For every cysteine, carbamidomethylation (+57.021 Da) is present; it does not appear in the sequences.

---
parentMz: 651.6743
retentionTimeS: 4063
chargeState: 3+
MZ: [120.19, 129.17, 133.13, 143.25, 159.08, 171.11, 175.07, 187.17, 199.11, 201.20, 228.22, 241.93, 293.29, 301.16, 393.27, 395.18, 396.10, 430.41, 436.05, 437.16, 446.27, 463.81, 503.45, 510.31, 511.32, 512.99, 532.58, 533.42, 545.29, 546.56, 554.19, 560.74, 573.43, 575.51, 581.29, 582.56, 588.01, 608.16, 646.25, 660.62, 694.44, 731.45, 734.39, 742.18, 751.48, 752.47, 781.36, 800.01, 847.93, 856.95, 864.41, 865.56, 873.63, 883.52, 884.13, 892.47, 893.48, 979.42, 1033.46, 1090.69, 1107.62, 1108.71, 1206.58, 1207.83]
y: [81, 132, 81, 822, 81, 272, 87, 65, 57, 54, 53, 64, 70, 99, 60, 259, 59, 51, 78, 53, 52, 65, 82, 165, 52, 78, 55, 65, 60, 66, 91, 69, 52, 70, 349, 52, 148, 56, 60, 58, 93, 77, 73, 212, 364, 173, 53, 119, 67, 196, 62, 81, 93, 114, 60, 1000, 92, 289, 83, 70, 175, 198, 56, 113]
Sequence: AVANDYIVKDIGLADYGR 99%
Mods: none
Intensity explained: 46%
Bonds covered: 14 of 17
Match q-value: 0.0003
Protein: Adenosylhomocysteinase (ahcY, A9VYP7)
Protein's organism: Methylorubrum extorquens
Labelled peaks: a2+ (143.25); y7+ (751.48); y5+ (581.29); y9+ (979.42); b2+ (171.11); y3+ (395.18); y13++ (742.18); y10+ (1107.62); y7+ M+1 (752.47); y4+ (510.31); y6+ (694.44); y10++ (554.19); y1+ (175.07); y7-NH3+ (734.39); y14+++ (533.42); y8+ (864.41); y3+ M+1 (396.10); y12++ (660.62); y11+ (1206.58); y4+ M+1 (511.32)

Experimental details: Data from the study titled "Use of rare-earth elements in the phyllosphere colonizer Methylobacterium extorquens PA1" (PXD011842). Sample from Methylorubrum extorquens PA1. Experimental condition: strain: PA1; material: bacterial cells. Digestion enzyme: trypsin. The mass spectrometer used was Orbitrap Fusion, with HCD as the fragmentation method. MS2 resolution: low (0.5 m/z tolerance).